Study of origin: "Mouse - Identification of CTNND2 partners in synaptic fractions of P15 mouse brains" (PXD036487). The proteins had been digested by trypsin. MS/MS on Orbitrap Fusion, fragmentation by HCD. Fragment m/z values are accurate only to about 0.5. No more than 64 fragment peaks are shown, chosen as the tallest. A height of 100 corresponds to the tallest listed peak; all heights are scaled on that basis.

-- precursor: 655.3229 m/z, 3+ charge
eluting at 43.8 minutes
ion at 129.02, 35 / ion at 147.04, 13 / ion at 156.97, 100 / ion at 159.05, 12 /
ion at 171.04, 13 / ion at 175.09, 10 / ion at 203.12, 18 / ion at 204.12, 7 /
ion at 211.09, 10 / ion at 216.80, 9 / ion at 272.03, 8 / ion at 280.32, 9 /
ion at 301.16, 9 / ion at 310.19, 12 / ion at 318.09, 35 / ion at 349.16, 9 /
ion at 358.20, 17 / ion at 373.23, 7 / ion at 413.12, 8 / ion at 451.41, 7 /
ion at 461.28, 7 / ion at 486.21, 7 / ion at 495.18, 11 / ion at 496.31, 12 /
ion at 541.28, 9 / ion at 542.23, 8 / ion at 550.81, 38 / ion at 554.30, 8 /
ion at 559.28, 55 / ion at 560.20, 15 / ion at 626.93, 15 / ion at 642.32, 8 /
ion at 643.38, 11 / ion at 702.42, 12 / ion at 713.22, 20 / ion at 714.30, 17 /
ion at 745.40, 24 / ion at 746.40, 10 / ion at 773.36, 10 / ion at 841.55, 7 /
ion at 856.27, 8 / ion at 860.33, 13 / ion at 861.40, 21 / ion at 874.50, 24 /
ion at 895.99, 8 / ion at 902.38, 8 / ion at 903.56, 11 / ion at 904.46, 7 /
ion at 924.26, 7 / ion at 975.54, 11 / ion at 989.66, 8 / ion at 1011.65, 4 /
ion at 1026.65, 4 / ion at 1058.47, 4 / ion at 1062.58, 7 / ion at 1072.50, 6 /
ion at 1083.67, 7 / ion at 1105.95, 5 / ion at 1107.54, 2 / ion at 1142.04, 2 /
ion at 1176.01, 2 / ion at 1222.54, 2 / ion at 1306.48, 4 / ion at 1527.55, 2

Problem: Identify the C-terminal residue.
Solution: K, that is, lysine.

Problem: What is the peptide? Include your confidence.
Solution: LKEDSEAESTESVPLVCK (99%)

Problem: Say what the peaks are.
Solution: y5 559.28 | y1-H2O 129.02 | y8 874.50 | y7 745.40 | y5 iso1 560.20 | y1 147.04 | b6 702.42 | y9 975.54 | b9²⁺ 495.18 | b7 773.36 | y3²⁺ 175.09 | y7 iso1 746.40 | y3 349.16 | y5-H2O 541.28 | y5²⁺ 280.32 | b8 902.38 | b4 486.21 | y10 1062.58 | y7²⁺ 373.23 | b10-H2O 1072.50 | b12 1306.48

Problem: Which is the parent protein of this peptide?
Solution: Metabotropic glycine receptor (Gpr158, Q8C419), residues 861 to 878.